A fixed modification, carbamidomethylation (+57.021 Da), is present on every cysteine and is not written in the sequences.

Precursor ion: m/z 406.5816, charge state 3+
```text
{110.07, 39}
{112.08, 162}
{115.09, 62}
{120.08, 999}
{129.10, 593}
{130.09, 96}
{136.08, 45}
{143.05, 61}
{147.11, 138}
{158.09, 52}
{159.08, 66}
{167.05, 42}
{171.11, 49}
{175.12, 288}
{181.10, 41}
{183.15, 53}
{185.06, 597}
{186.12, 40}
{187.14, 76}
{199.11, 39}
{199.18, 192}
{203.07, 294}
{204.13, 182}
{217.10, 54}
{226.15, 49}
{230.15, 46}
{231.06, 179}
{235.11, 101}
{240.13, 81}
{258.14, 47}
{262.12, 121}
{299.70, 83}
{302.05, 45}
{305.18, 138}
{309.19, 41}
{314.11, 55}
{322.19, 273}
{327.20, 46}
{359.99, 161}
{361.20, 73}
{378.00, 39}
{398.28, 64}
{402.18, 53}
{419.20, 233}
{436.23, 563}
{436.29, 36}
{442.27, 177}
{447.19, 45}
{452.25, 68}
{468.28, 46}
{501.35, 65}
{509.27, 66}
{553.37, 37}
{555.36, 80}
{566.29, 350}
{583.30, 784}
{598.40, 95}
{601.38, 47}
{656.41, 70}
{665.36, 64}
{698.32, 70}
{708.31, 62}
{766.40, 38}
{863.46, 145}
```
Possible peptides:
  LIKPTVGGFTGK 99%
Modified residues: none; Calculated mass: 1216.7180 Da; Precursor mass error: +4.1 ppm; Intensity explained: 38%; Bonds covered: 9 of 11; Neutral mass: 1216.723 Da
Peak assignments: 120.08: imm F, 129.10: y1-H2O, 130.09: y1-NH3, 147.11: y1, 186.12: y2-H2O, 199.18: a2, 204.13: y2, 240.13: internal-TVG-H2O, 258.14: internal-TVG, 262.12: internal-GGF, 305.18: y3, 309.19: internal-KPT-H2O, 327.20: internal-KPT, 452.25: y4, 509.27: y5, 553.37: b5, 566.29: y6, 665.36: y7, 766.40: y8, 863.46: y9

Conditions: Cleaved with trypsin. Acquisition: HCD on Q Exactive.